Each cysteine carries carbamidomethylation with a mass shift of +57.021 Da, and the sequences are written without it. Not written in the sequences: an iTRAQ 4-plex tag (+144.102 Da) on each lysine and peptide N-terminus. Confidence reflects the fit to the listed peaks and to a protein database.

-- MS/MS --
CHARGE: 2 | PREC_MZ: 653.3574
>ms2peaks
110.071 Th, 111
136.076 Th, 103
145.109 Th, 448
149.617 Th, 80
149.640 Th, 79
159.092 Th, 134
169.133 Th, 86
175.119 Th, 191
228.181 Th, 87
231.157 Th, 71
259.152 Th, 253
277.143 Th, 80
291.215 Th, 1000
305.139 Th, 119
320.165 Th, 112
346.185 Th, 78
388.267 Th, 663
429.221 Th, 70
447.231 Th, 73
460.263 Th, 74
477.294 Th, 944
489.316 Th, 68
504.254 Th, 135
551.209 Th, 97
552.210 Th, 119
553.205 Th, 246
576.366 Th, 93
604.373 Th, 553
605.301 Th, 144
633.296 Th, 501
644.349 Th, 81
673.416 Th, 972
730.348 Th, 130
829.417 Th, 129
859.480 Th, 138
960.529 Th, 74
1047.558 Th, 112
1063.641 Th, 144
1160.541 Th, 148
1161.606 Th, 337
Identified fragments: intact tag 145.11, immonium W 159.09, a(1) 231.16, b(1) 259.15, y(1) 291.22, b(2) 346.19, b(3)-18 429.22, b(3) 447.23, y(2)-17 460.26, y(2) 477.29, b(4) 504.25, y(3) 576.37, a(5) 605.30, b(5) 633.30, precursor-18^2 644.35, y(4) 673.42, b(6) 730.35, b(7) 829.42, y(6) 859.48, y(7) 960.53, y(8) 1047.56
Call: NSTGEPVWK - confident
Mods: only the fixed ones
Chemical formula: C53[13C]6H92N14[15N]2O17
Theoretical neutral mass: 1304.6968 Da
Mass error: +2.6 ppm
Precursor neutral mass: 1304.700 Da

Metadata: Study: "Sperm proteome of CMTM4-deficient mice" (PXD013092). Organism of origin: Mus musculus. Sample conditions: material: sperm; itraq mix: Cmtm4 knockout and wild type. The enzyme used for digestion was trypsin. The measurements were made on Q Exactive.